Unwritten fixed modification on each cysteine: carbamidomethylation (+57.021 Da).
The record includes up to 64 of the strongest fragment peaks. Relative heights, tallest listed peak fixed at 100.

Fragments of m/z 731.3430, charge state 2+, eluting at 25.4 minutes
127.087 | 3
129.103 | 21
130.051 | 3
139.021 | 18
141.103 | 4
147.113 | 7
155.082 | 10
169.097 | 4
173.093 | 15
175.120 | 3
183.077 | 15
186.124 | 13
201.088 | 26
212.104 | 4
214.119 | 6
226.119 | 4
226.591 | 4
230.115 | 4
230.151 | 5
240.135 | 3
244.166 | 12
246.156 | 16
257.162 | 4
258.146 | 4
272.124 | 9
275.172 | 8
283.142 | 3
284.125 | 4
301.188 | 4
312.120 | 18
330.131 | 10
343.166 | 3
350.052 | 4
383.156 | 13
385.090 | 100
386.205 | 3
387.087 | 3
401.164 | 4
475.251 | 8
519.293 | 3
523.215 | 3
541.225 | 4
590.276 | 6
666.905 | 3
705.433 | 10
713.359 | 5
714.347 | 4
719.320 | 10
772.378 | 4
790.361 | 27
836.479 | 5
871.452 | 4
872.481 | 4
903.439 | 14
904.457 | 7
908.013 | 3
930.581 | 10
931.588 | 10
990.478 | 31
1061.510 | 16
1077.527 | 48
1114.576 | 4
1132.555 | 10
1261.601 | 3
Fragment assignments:
129.103,y1-H2O
147.113,y1
173.093,a2
183.077,b2-H2O
201.088,b2
212.104,internal-AAS-H2O
230.115,internal-AAS
257.162,y2-H2O
258.146,y2-NH3
272.124,internal-AEA
275.172,y2
312.120,b3-H2O
330.131,b3
383.156,b4-H2O
386.205,y3-H2O
401.164,b4
475.251,y4
541.225,b6-H2O
590.276,y5
719.320,y6
790.361,y7
903.439,y8
990.478,y9
1061.510,y10
1132.555,y11
1261.601,y12
Best match: EAEAASLAEDAQ[Deamidated]QK
How sure: fairly confident
Modifications: deamidation on Q12
Share of listed intensity explained: 45%
Bonds covered: 11 of 13
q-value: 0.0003
Measured neutral mass: 1460.671 Da
Residues the ladder does not order: E1-A2, A11-Q12

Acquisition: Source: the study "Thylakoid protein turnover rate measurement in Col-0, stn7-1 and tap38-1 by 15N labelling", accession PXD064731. The sample comes from Arabidopsis thaliana. The sample: strain: Col-0; genotype: wild type; treatment: 15N metabolic labelling. The sample was digested using trypsin. Instrument: Orbitrap Exploris 240 (fragmentation by HCD).